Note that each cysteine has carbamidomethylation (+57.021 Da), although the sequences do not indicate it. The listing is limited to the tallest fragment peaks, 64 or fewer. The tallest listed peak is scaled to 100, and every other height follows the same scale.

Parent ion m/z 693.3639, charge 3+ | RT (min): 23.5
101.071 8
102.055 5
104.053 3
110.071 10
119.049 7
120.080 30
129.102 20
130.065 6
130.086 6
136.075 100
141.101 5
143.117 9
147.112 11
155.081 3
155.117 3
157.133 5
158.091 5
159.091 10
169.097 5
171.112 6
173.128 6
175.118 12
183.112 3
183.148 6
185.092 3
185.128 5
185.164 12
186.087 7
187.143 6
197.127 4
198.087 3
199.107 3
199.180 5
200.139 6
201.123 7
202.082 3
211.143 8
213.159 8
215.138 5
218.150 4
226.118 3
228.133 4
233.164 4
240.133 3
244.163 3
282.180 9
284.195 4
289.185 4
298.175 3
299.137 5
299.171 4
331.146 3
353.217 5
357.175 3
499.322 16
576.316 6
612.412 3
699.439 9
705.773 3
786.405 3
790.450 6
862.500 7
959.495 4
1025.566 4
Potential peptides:
  LVALNSEYYYYSLPLAAK (confident, 99%)
Chemical formula: C100H148N20O28 | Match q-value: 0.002 | Measured neutral mass: 2077.070 Da | Order taken from the database: L1-V2, L4-Y9, P14-L15
Peak assignments:
101.071 8 n/a
102.055 5 imm E
104.053 3 n/a
110.071 10 n/a
119.049 7 n/a
120.080 30 n/a
129.102 20 y_1-H2O
130.065 6 n/a
130.086 6 y_1-NH3
136.075 100 imm Y
141.101 5 n/a
143.117 9 n/a
147.112 11 y_1
155.081 3 n/a
155.117 3 n/a
157.133 5 n/a
158.091 5 n/a
159.091 10 n/a
169.097 5 n/a
171.112 6 n/a
173.128 6 n/a
175.118 12 n/a
183.112 3 n/a
183.148 6 n/a
185.092 3 n/a
185.128 5 n/a
185.164 12 a_2
186.087 7 n/a
187.143 6 n/a
197.127 4 n/a
198.087 3 n/a
199.107 3 n/a
199.180 5 n/a
200.139 6 y_2-H2O
201.123 7 y_2-NH3
202.082 3 n/a
211.143 8 n/a
213.159 8 b_2
215.138 5 n/a
218.150 4 y_2
226.118 3 n/a
228.133 4 n/a
233.164 4 n/a
240.133 3 n/a
244.163 3 n/a
282.180 9 PLA internal
284.195 4 b_3
289.185 4 y_3
298.175 3 SLP internal
299.137 5 n/a
299.171 4 ALN internal
331.146 3 n/a
353.217 5 PLAA internal
357.175 3 n/a
499.322 16 y_5
576.316 6 n/a
612.412 3 y_6
699.439 9 y_7
705.773 3 n/a
786.405 3 n/a
790.450 6 n/a
862.500 7 y_8
959.495 4 n/a
1025.566 4 y_9

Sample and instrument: Digest: trypsin. Acquired on Q Exactive HF with HCD.